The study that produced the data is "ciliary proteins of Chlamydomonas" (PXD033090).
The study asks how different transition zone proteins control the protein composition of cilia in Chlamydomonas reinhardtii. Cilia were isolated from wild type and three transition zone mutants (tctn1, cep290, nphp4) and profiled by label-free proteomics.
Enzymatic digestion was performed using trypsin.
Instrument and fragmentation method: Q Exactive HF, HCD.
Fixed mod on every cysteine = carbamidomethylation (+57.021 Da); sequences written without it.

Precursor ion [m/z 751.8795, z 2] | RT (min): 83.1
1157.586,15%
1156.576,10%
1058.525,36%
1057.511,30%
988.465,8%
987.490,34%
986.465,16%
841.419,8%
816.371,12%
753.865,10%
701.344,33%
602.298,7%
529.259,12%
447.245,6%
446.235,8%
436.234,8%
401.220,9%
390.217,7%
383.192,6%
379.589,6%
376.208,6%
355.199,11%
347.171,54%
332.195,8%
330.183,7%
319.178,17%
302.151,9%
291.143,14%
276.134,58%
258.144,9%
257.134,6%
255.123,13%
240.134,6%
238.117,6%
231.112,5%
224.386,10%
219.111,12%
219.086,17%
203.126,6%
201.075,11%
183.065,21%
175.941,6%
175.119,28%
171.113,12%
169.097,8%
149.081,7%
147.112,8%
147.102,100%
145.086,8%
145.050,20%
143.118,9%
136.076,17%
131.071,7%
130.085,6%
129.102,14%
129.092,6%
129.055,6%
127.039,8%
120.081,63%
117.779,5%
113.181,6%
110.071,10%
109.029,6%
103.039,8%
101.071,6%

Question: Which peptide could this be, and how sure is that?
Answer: AGFAVAGIDHQGFGR, 99%

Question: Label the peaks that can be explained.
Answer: 101.07 a2, 110.07 immonium H, 120.08 immonium F, 175.12 y1, 276.13 b3, 347.17 b4, 436.23 y4, 446.24 b5, 529.26 y10^2, 701.34 y6, 816.37 y7, 986.47 y9, 1057.51 y10, 1156.58 y11, 1157.59 y11 iso1

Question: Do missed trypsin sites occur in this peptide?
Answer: None.

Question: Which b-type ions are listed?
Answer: b3, b4 and b5.

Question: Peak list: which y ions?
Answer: y1, y4, y6, y7, y9, y10 and y11.

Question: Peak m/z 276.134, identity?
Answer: At m/z 276.134: b3, corresponding to the first 3 residues (AGF), charge 1+.